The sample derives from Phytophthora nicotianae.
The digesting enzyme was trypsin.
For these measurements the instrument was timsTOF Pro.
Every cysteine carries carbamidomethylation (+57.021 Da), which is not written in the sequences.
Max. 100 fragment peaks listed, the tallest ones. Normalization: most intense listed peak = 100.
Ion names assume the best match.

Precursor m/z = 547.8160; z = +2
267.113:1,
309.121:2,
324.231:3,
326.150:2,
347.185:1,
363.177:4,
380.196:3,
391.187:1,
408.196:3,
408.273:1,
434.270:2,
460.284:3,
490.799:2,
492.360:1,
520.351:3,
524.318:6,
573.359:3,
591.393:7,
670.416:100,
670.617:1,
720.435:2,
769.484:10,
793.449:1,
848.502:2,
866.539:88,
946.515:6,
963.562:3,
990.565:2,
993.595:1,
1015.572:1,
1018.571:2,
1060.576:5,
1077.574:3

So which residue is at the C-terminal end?
K, that is, lysine.

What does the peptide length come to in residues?
Residues: 10.

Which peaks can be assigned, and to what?
309.121 [b3-NH3+] | 324.231 [int. PLI] | 326.150 [b3+] | 408.196 [b4-NH3+] | 460.284 [y4+] | 490.799 [y9++] | 520.351 [int. PVPLI] | 573.359 [y5+] | 591.393 [int. PVPLIA] | 670.416 [y6+] | 769.484 [y7+] | 866.539 [y8+] | 963.562 [y9-NH3+]

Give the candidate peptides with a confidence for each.
* NNPVPLIAEK - very high

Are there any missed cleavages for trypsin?
Count: 0.

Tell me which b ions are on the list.
b3.

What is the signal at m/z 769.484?
The signal at m/z 769.484 corresponds to y7+, namely the last 7 residues (VPLIAEK), charge 1+.